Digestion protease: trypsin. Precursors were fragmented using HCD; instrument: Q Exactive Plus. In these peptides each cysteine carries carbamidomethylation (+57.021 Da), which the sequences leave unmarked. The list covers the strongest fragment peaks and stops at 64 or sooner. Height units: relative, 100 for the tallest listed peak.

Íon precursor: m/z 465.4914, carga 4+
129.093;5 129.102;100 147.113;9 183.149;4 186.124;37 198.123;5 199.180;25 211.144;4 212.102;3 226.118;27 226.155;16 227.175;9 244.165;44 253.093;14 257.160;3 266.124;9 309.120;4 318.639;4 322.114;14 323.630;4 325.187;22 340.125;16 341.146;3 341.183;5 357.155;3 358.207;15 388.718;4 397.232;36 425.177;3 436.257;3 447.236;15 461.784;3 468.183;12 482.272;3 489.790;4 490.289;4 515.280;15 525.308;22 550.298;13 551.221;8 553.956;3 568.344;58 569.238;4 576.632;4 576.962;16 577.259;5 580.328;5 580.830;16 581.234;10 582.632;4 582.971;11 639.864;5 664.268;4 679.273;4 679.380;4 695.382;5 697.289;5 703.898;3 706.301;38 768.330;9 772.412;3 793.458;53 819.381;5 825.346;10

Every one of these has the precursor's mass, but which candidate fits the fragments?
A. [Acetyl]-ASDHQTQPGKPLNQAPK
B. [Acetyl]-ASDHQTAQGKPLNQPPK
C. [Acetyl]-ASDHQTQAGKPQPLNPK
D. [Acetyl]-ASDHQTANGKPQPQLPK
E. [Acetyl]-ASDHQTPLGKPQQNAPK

Chosen: C ([Acetyl]-ASDHQTQAGKPQPLNPK). b and y ions matched to peaks: 9 for A, 11 for B, 14 for C, 8 for D and 8 for E.

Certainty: 99%
Fragment matches: 147.113 [y1], 244.165 [y2], 358.207 [y3], 568.344 [y5], 793.458 [y7], 397.232 [y7++], 489.790 [y9++], 525.308 [y10++], 639.864 [y12++], 703.898 [y13++], 772.412 [y14++], 515.280 [y14+++], 582.632 [y16+++], 581.234 [b5], 129.102 [y1-H2O], 226.155 [y2-H2O], 341.183 [y3-NH3], 679.380 [y6-NH3], 388.718 [y7-NH3++], 580.830 [y11-NH3++], 695.382 [y13-NH3++], 664.268 [b6-H2O], 257.160 [internal AGK], 322.114 [internal SDH-H2O], 325.187 [internal PLN], 340.125 [internal SDH], 436.257 [internal PQPL], 468.183 [internal SDHQ], 550.298 [internal PQPLN], 490.289 [y9++ 13C]